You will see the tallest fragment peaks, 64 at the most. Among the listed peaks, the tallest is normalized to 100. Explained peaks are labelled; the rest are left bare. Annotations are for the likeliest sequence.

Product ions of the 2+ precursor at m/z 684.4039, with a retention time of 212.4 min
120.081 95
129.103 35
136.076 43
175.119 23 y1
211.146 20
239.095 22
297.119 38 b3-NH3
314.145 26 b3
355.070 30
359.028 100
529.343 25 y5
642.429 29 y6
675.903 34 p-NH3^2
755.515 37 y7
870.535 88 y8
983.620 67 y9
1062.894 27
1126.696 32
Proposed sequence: QNAALDLLAAIVR
Estimated probability: 0.99
Next best: nothing close
Error: -0.0 ppm; Share of listed intensity explained: 47%; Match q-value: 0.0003; Measured neutral mass: 1366.793 Da

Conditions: The enzyme used for digestion was trypsin. Instrument for these spectra: Q Exactive.